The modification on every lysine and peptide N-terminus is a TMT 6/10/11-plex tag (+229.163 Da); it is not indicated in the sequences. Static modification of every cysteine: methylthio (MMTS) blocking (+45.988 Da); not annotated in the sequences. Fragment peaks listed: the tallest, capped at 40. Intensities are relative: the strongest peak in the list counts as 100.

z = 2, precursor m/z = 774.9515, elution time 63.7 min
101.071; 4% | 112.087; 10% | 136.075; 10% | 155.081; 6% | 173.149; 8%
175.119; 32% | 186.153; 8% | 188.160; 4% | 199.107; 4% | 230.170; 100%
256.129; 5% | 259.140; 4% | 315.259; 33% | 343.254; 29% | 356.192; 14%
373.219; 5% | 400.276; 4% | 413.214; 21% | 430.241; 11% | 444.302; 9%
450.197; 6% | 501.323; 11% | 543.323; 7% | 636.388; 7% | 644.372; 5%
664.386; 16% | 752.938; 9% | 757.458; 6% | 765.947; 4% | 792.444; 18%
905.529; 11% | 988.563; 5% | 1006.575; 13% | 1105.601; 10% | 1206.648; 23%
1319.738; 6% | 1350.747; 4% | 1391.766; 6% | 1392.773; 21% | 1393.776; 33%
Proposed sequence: ITGYQLTIGPTR 99%
Formula: C67[13C]4H118N17[15N]O20; Precursor mass error: +0.7 ppm; Intensity explained: 81%; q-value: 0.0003; Taxon: Oryctolagus cuniculus; Measured neutral mass: 1547.888 Da; Stretches of unproven order: P10-T11
Peak annotations:
ion	m/z
y1	175.12
y3	373.22
y4	430.24
y5	543.32
y6	644.37
y7	757.46
y10	1105.60
y11	1206.65
b1	343.25
b2	444.30
b3	501.32
b4	664.39
b5	792.44
b6	905.53
b7	1006.58
y2-17	259.14
y3-17	356.19
y4-17	413.21
b7-18	988.56
a1	315.26
a4	636.39
prec-18^2	765.95
internal GP	155.08
internal PT	199.11
internal GPT	256.13
internal TGYQ	450.20
imm(Q)	101.07
imm(R-17)	112.09
imm(Y)	136.08
cleaved tag	230.17

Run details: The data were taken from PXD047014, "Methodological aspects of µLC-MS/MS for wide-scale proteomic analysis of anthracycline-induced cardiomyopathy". Source organism: Oryctolagus cuniculus. Digested with trypsin. Fragment spectra were generated by HCD and measured on Q Exactive.